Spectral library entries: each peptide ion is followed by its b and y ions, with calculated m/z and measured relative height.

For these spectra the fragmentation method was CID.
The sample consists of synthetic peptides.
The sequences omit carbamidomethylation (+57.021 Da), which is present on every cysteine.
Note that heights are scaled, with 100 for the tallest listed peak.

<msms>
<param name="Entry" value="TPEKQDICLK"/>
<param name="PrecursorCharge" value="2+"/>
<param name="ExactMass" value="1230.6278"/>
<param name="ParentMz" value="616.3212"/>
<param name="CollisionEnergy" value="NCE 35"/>
<mz>199.1077 260.1969 292.6556 328.1503 388.7022 420.2275 452.7497 456.2453 486.7264 517.2710 533.3116 543.2684 565.7974 584.3038 648.3385 699.3308 776.3971 812.4149 904.4921 972.4455 1033.5347 1085.5295</mz>
<intensity>9 6 3 15 3 27 33 27 12 42 79 18 100 100 33 52 67 21 61 18 21 33</intensity>
<assignment>"b(2)" "y(2)" "b(5)^2" "b(3)" "y(6)^2" "y(3)" "y(7)^2" "b(4)" "b(8)^2" "y(8)^2" "y(4)" "b(9)^2" "y(9)^2" "b(5)" "y(5)" "b(6)" "y(6)" "b(7)" "y(7)" "b(8)" "y(8)" "b(9)"</assignment>
</msms>

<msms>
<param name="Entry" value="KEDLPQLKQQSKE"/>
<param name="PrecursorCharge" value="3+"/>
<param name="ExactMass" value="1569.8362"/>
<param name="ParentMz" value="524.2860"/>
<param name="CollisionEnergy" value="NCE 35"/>
<mz>258.1448 276.1554 292.1579 310.1559 356.1872 363.1874 373.1718 374.2034 412.7292 430.7455 476.7767 486.2558 491.2460 540.8060 543.3011 583.3086 599.8431 604.8353 619.3046 648.3513 657.3566 711.3672 712.3988 721.8779 747.3995 824.4512 860.4836 952.5462 1080.6047 1085.5950</mz>
<intensity>3 4 2 2 8 7 7 8 7 5 5 16 8 5 16 8 25 9 17 22 27 14 56 100 11 11 6 3 1 2</intensity>
<assignment>"b(2)" "y(2)" "b(5)^2" "y(5)^2" "b(6)^2" "y(3)" "b(3)" "y(6)^2" "b(7)^2" "y(7)^2" "b(8)^2" "b(4)" "y(4)" "b(9)^2" "y(9)^2" "b(5)" "y(10)^2" "b(10)^2" "y(5)" "b(11)^2" "y(11)^2" "b(6)" "b(12)^2" "y(12)^2" "y(6)" "b(7)" "y(7)" "b(8)" "b(9)" "y(9)"</assignment>
</msms>

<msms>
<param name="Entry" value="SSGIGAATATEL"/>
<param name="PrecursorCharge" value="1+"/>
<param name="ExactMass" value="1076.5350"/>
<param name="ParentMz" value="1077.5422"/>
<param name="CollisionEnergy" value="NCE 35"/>
<mz>473.2354 534.2770 544.2725 605.3141 645.3203 676.3512 716.3574 733.3727 817.4050 846.4567 903.4782 946.4476</mz>
<intensity>6 9 9 9 12 3 21 16 30 4 24 100</intensity>
<assignment>"b(6)" "y(5)" "b(7)" "y(6)" "b(8)" "y(7)" "b(9)" "y(8)" "b(10)" "y(9)" "y(10)" "b(11)"</assignment>
</msms>

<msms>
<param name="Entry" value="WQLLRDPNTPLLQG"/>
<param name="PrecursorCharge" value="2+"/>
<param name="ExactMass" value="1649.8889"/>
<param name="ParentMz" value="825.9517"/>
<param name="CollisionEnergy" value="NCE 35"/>
<mz>315.1452 317.1819 428.2292 527.3188 541.3133 611.3224 628.3665 667.8644 668.8828 697.4144 724.4064 732.9121 788.4357 812.4413 839.4622 909.4941 954.4891 1023.5370 1110.5902 1124.5847 1223.6743 1334.7216 1336.7583 1447.8057</mz>
<intensity>6 6 7 43 3 3 7 16 2 22 48 9 100 24 16 2 15 9 12 67 10 13 15 22</intensity>
<assignment>"b(2)" "y(3)" "b(3)" "y(5)" "b(4)" "b(10)^2" "y(6)" "b(11)^2" "y(12)^2" "b(5)" "b(12)^2" "y(13)^2" "b(13)^2" "b(6)" "y(8)" "b(7)" "y(9)" "b(8)" "y(10)" "b(9)" "y(11)" "b(11)" "y(12)" "b(12)"</assignment>
</msms>

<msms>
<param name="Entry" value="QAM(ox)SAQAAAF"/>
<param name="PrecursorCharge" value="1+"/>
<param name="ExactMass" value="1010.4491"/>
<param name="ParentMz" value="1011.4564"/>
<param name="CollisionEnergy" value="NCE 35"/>
<mz>505.2075 507.2562 633.2661 665.3253 704.3032 775.3403 812.3607 846.3774</mz>
<intensity>5 3 9 2 16 52 8 100</intensity>
<assignment>"b(5)" "y(5)" "b(6)" "y(7)" "b(7)" "b(8)" "y(8)" "b(9)"</assignment>
</msms>

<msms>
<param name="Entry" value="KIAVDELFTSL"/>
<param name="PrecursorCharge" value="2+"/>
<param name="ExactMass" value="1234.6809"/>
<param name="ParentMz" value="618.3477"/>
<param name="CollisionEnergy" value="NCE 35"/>
<mz>219.1339 242.1863 313.2234 320.1816 412.2918 467.2500 509.2844 527.3188 552.8004 580.3341 656.3614 709.3767 769.4454 824.4036 916.5139 923.4720 994.5092 1017.5615 1104.5935</mz>
<intensity>49 3 9 40 45 44 14 22 53 21 18 9 72 31 97 9 8 100 21</intensity>
<assignment>"y(2)" "b(2)" "b(3)" "y(3)" "b(4)" "y(4)" "b(9)^2" "b(5)" "b(10)^2" "y(5)" "b(6)" "y(6)" "b(7)" "y(7)" "b(8)" "y(8)" "y(9)" "b(9)" "b(10)"</assignment>
</msms>

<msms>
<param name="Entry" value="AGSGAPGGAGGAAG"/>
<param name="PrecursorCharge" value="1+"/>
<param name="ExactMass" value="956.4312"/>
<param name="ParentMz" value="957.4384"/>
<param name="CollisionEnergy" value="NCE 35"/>
<mz>555.2521 614.2892 626.2892 683.3107 685.3264 740.3322 742.3478 811.3693 829.3799 882.4064</mz>
<intensity>1 100 4 3 4 3 5 19 4 30</intensity>
<assignment>"b(8)" "y(9)" "b(9)" "b(10)" "y(10)" "b(11)" "y(11)" "b(12)" "y(12)" "b(13)"</assignment>
</msms>

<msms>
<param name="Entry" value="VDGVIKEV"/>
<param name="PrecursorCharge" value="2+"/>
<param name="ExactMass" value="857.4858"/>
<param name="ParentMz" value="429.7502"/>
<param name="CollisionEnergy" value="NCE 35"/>
<mz>215.1026 244.6576 247.1288 272.1241 371.1925 375.2238 380.2160 484.2766 488.3079 587.3763 612.3715 644.3978 741.4141 759.4247</mz>
<intensity>32 1 4 11 44 22 4 11 100 4 5 66 21 14</intensity>
<assignment>"b(2)" "y(4)^2" "y(2)" "b(3)" "b(4)" "y(3)" "y(7)^2" "b(5)" "y(4)" "y(5)" "b(6)" "y(6)" "b(7)" "y(7)"</assignment>
</msms>

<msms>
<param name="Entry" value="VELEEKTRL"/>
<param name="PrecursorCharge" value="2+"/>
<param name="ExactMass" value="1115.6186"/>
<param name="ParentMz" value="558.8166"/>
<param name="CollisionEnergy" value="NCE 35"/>
<mz>229.1183 259.1765 288.2030 323.6978 342.2024 388.2191 389.2507 444.7611 471.2449 493.2693 509.2824 517.3456 600.2875 646.3882 728.3825 775.4308 829.4302 888.5149 1017.5575</mz>
<intensity>19 2 4 3 5 4 15 100 6 32 23 18 2 26 1 22 2 23 1</intensity>
<assignment>"b(2)" "y(4)^2" "y(2)" "y(5)^2" "b(3)" "y(6)^2" "y(3)" "y(7)^2" "b(4)" "b(8)^2" "y(8)^2" "y(4)" "b(5)" "y(5)" "b(6)" "y(6)" "b(7)" "y(7)" "y(8)"</assignment>
</msms>

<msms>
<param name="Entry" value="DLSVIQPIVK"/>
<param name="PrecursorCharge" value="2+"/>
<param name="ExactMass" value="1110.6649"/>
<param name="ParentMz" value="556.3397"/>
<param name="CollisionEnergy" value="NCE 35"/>
<mz>229.1183 246.1812 316.1503 349.2340 415.2187 442.2842 456.3181 498.8262 528.3028 584.3766 656.3614 697.4607 796.5291 866.4982 883.5612 965.5666</mz>
<intensity>19 2 12 2 20 21 35 4 48 40 19 100 23 4 49 16</intensity>
<assignment>"b(2)" "y(2)" "b(3)" "y(6)^2" "b(4)" "y(8)^2" "y(4)" "y(9)^2" "b(5)" "y(5)" "b(6)" "y(6)" "y(7)" "b(8)" "y(8)" "b(9)"</assignment>
</msms>

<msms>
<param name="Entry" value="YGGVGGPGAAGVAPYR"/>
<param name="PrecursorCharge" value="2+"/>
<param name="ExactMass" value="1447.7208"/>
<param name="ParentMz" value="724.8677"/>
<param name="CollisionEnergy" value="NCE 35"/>
<mz>221.0921 278.1135 338.1823 377.1819 434.2034 435.2350 479.7589 491.2249 506.2722 508.2696 536.7803 586.3146 588.2776 605.3406 614.8253 643.3360 645.2991 662.3621 716.3362 733.3992 787.3734 804.4363 844.3948 861.4577 943.4632 958.5105 1014.5003 1015.5320 1072.5535 1111.5531 1171.6218 1274.6165 1285.6648</mz>
<intensity>3 10 2 7 7 53 7 9 68 9 6 11 2 9 15 7 3 43 100 38 16 10 3 7 37 53 32 52 71 2 1 4 1</intensity>
<assignment>"b(2)" "b(3)" "y(2)" "b(4)" "b(5)" "y(3)" "y(10)^2" "b(6)" "y(4)" "y(11)^2" "y(12)^2" "y(13)^2" "b(7)" "y(5)" "y(14)^2" "y(15)^2" "b(8)" "y(6)" "b(9)" "y(7)" "b(10)" "y(8)" "b(11)" "y(9)" "b(12)" "y(10)" "b(13)" "y(11)" "y(12)" "b(14)" "y(13)" "b(15)" "y(15)"</assignment>
</msms>

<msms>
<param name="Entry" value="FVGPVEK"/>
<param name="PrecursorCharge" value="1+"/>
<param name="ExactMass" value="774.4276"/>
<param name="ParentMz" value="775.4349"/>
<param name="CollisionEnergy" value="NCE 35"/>
<mz>276.1554 375.2238 401.2183 472.2766 500.2867 529.2980 628.3665 629.3293</mz>
<intensity>7 2 7 37 11 100 9 20</intensity>
<assignment>"y(2)" "y(3)" "b(4)" "y(4)" "b(5)" "y(5)" "y(6)" "b(6)"</assignment>
</msms>

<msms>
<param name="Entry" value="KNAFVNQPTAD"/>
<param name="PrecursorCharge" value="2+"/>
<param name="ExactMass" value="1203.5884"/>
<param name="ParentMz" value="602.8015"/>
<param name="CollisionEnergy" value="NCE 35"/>
<mz>205.0819 243.1452 306.1296 314.1823 401.7140 403.1823 450.2403 461.2507 500.7642 531.2409 536.2827 560.3191 645.2839 674.3621 744.3522 802.4206 891.4207 899.4734 962.4578 1000.5211 1071.5582</mz>
<intensity>5 8 2 3 1 90 2 17 12 18 42 54 33 20 18 100 9 2 3 18 2</intensity>
<assignment>"y(2)" "b(2)" "y(3)" "b(3)" "b(7)^2" "y(4)" "b(8)^2" "b(4)" "b(9)^2" "y(5)" "b(10)^2" "b(5)" "y(6)" "b(6)" "y(7)" "b(7)" "y(8)" "b(8)" "y(9)" "b(9)" "b(10)"</assignment>
</msms>